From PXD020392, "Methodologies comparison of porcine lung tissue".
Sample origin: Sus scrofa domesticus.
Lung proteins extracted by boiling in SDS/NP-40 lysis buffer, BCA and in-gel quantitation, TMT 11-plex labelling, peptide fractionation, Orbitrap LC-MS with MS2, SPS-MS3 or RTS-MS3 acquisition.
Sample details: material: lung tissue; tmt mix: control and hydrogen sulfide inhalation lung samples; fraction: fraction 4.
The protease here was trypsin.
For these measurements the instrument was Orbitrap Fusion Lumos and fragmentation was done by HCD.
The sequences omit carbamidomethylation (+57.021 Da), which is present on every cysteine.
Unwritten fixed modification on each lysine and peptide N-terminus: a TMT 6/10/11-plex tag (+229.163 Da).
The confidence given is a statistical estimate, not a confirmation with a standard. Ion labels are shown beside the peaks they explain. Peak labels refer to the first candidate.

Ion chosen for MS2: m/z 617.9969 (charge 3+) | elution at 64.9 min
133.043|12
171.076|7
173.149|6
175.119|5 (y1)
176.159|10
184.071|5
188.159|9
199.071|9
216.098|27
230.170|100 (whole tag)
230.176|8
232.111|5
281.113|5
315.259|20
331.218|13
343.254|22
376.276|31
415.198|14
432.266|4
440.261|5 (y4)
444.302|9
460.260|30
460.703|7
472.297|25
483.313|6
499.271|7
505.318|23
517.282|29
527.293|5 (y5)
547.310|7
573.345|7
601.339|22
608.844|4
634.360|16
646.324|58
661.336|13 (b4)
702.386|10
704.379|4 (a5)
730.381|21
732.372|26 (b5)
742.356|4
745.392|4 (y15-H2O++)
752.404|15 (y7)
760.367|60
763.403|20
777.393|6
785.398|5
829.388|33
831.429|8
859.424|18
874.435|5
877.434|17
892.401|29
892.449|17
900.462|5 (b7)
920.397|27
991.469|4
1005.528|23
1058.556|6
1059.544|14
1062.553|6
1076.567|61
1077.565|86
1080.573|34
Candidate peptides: {"DSTQAPAVTPQSPPAR": 0.90}
Modified residues: only the fixed ones; Calculated monoisotopic mass: 1850.9689 Da; Error: -0.0 ppm; Share of listed intensity explained: 16%; Backbone bonds with an ion: 7 of 15; Order not shown by the fragments: D1-Q4, P6-A7, V8-T9, P10-Q11, P13-A15